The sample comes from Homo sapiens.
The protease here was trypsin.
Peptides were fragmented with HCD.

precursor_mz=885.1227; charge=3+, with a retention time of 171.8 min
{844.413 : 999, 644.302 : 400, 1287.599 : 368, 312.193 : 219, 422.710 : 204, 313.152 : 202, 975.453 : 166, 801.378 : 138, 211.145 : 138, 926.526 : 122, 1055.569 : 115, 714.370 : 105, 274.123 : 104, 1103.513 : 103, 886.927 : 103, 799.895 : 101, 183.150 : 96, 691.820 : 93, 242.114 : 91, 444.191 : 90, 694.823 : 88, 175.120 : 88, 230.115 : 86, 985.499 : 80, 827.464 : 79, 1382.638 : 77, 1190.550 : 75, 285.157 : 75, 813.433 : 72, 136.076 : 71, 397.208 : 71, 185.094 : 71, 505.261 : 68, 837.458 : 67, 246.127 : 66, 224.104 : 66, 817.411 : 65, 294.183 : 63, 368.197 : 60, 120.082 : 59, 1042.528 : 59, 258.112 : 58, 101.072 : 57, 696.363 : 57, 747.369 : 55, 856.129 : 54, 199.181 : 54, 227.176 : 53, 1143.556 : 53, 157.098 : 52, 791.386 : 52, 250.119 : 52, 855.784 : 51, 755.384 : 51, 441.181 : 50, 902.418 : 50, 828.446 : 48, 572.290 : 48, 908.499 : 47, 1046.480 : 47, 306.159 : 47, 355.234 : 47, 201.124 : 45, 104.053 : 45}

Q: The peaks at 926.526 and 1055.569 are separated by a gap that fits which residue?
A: A difference of 129.043 is observed; it matches glutamate (E), residue mass 129.043.

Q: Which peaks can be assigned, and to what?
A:
844.413	y7
644.302	y12^2
1287.599	y12
312.193	internal-PLT
422.710	y7^2
313.152	internal-PSGA
975.453	y8
211.145	internal-PL
926.526	b8
1055.569	b9
714.370	b6
1103.513	y10
799.895	y15^2
183.150	internal-PL-28
242.114	internal-PSG
444.191	internal-PSGAM
694.823	y13^2
175.120	y1
230.115	internal-QE-28
827.464	b7
1190.550	y11
185.094	internal-PS
505.261	y4
224.104	internal-PSG-18
294.183	internal-PLT-18
258.112	internal-QE
101.072	imm Q
696.363	b6-18
747.369	y6
199.181	a2
227.176	b2
157.098	internal-PS-28
791.386	y15-17^2
908.499	b8-18
1046.480	y9
306.159	y2
355.234	b3
104.053	imm M

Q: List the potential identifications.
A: LLQETELVEPLTPSGAMPNQAQMR (99%)

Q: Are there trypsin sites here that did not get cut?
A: There are none.